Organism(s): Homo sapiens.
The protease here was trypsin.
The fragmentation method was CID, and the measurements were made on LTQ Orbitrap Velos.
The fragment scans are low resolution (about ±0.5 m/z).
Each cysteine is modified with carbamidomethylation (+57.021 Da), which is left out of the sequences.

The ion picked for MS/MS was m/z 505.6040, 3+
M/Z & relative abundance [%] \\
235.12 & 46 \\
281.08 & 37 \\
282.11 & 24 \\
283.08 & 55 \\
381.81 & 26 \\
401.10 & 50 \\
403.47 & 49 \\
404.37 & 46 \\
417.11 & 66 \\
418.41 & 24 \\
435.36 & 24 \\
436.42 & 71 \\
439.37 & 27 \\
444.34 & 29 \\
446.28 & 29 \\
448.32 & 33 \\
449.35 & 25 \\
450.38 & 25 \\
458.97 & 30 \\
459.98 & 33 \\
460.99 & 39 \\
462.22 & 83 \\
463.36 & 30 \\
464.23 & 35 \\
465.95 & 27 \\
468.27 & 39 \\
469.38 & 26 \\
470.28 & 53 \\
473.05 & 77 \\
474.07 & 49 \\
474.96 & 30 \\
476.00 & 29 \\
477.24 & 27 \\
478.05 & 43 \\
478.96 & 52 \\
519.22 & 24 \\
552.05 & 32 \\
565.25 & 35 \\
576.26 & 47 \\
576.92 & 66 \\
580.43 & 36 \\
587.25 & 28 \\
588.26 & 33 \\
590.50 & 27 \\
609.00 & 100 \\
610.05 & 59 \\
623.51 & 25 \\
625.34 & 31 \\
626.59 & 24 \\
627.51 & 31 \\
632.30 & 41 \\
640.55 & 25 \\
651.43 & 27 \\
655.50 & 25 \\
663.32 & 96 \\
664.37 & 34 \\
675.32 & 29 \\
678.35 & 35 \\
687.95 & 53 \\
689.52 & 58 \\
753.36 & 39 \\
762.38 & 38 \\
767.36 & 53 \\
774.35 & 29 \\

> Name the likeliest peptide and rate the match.
- HPAGVYQVSGLHNK(+8.01) (confidence 0.99)

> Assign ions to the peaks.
{"b2": 235.12, "y7(2+)": 381.81, "b5": 462.22, "b5+i": 463.36, "b9(2+)": 470.28, "y4": 519.22, "y5": 576.26, "y10(2+)": 576.92, "b6": 625.34, "y6": 663.32, "y6+i": 664.37, "y13(2+)": 689.52, "b7": 753.36, "y7": 762.38}

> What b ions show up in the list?
b2, b5, b6, b7 and b9.

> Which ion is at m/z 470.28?
The ion at m/z 470.28 is b9(2+), corresponding to the first 9 residues (HPAGVYQVS), charge 2+.

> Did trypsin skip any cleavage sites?
No, none.

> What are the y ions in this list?
y4, y5, y6, y7, y10 and y13.